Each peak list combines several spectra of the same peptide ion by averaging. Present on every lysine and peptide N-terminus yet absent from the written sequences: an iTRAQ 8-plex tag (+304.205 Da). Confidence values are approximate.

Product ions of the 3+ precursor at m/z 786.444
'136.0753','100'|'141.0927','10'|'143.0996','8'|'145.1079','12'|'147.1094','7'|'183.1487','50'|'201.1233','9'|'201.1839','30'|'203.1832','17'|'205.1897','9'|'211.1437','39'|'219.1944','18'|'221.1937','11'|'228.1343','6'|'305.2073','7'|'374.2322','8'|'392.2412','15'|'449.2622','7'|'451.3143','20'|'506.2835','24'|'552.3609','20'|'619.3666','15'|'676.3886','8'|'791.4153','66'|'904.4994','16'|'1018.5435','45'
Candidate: SGGLGDLNYPLISDVTK
Posterior probability: 50%
Other contenders: SGGLGDLNYPLVSDITK, probability 45%
Identified fragments, assuming the first:
ion	m/z
imm(Y)	136.0753
internal PL-CO	183.1487
internal IS	201.1233
internal PL	211.1437
internal LN	228.1343
intact tag	305.2073
b1	392.2412
b2	449.2622
y1	451.3143
b3	506.2835
y2	552.3609
b4	619.3666
b5	676.3886
b6	791.4153
b7	904.4994
b8	1018.5435

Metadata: Sample from Arabidopsis thaliana. Which fragmentation method? HCD.